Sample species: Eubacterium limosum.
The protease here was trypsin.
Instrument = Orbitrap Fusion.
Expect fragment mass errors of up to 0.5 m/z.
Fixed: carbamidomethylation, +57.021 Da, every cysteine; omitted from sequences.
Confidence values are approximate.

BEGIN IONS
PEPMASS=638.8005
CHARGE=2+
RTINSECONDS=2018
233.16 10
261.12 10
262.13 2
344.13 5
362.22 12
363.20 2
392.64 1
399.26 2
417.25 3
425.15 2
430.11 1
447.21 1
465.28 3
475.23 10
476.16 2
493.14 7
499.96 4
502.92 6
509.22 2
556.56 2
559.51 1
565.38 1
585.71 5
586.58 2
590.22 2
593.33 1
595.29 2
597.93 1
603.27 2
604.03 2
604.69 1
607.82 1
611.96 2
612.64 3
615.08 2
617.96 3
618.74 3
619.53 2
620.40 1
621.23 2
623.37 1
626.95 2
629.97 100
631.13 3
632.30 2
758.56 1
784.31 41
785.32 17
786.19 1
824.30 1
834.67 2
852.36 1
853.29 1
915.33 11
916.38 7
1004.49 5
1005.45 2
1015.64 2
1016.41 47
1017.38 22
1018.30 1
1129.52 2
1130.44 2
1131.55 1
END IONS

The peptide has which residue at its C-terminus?
Lysine [K].

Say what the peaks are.
233.16  a2
261.12  b2
262.13  y2
362.22  b3
363.20  b3 13C
465.28  a4
475.23  b4-H2O
476.16  b4-H2O 13C
493.14  b4
509.22  y8²⁺
629.97  parent-H2O²⁺
784.31  y6
785.32  y6 13C
915.33  y7
916.38  y7 13C
1016.41  y8
1017.38  y8 13C
1130.44  b9
1131.55  b9 13C

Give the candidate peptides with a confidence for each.
FLTMPFDYDK
Estimated probability: 0.99

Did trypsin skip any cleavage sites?
None were missed.

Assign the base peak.
Peak m/z 629.97 -> parent-H2O²⁺: the whole peptide after loss of water.

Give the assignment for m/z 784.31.
Assignment for m/z 784.31: y6, i.e. the last 6 residues (PFDYDK), charge 1+.